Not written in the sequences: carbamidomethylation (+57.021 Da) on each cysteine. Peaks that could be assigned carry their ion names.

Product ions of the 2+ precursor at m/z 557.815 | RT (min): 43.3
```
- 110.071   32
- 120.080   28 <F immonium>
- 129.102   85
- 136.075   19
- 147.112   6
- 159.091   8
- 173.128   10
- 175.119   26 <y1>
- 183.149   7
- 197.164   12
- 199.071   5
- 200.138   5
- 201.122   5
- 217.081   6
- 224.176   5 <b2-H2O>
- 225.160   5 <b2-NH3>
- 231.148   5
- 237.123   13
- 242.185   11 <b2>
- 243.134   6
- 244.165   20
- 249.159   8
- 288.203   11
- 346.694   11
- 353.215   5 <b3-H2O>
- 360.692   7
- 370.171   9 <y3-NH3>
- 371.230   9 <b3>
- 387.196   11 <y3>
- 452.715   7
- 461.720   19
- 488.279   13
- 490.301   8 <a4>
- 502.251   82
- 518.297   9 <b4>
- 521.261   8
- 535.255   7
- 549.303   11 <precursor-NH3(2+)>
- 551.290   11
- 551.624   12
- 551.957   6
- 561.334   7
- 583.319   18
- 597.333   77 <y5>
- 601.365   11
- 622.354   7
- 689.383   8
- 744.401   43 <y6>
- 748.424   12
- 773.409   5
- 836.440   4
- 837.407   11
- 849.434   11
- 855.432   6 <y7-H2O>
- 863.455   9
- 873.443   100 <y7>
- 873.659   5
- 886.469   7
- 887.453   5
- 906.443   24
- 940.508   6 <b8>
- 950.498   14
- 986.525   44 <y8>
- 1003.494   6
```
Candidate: KIEFPLPDR
Assignment confidence: almost certain, 99%
Modifications: none; Explained intensity: 40%; Backbone bonds with an ion: 6 of 8; Protein: 26S proteasome regulatory subunit 6B (PSMC4, P43686); Protein's organism: Homo sapiens; Precursor neutral mass: 1113.615 Da; Order not shown by the fragments: P5-L6, P7-D8

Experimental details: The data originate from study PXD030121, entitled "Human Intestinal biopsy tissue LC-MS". The analysed material came from Homo sapiens. Sample details: material: colon biopsy tissue; clinical group: severe ulcerative colitis; treatment: none (no infliximab history). Proteins were proteolysed with trypsin. Acquired on Orbitrap Exploris 480 with HCD.